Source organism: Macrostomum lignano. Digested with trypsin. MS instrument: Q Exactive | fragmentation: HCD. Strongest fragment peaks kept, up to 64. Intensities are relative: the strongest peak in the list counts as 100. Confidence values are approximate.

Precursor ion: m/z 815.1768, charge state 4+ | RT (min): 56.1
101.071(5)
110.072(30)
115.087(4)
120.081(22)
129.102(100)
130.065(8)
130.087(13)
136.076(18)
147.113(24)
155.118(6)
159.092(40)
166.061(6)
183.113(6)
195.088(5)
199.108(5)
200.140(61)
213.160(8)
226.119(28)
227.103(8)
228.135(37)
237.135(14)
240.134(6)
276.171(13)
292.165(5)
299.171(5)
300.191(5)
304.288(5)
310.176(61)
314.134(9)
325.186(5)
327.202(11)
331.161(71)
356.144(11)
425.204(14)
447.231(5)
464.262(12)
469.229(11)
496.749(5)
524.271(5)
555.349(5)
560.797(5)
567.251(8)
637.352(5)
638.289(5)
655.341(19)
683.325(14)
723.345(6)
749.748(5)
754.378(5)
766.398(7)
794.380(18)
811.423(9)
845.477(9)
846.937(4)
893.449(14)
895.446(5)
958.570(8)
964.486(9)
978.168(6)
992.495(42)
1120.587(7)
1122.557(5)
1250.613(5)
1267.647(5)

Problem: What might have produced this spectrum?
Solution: NIVHGSDAVASAQKEIALWFKPEELVDYK - 99%

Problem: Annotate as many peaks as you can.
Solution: [(129.102, "y1-H2O+"), (200.140, "a2+"), (310.176, "y2+"), (992.495, "y8+"), (159.092, "W immonium"), (228.135, "b2+"), (110.072, "H immonium"), (147.113, "y1+"), (120.081, "F immonium"), (136.076, "Y immonium"), (794.380, "b8+"), (425.204, "y3+"), (683.325, "internal PEELVD"), (893.449, "b9+"), (237.135, "internal VH"), (276.171, "internal FK"), (130.087, "y1-NH3+"), (464.262, "b4+"), (469.229, "internal PEEL"), (356.144, "internal PEE"), (327.202, "b3+"), (964.486, "b10+"), (227.103, "internal PE"), (213.160, "internal IV"), (1120.587, "y9+"), (766.398, "y6+"), (723.345, "b7+"), (754.378, "b15++"), (101.071, "Q immonium"), (1267.647, "y10+"), (524.271, "y4+"), (199.108, "internal PE-CO"), (496.749, "y8++"), (292.165, "y2-H2O+"), (637.352, "y5+"), (1122.557, "b12+"), (195.088, "internal HG"), (1250.613, "b13+"), (560.797, "y9++"), (447.231, "b9++"), (895.446, "y7+")]

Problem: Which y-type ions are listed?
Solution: y1, y2, y3, y4, y5, y6, y7, y8, y9 and y10.

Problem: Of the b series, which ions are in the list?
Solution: b2, b3, b4, b7, b8, b9, b10, b12, b13 and b15.

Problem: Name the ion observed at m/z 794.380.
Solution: Ion b8+ is the peak at m/z 794.380: the first 8 residues (NIVHGSDA), charge 1+.

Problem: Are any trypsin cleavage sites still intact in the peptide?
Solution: 1 missed: after K14.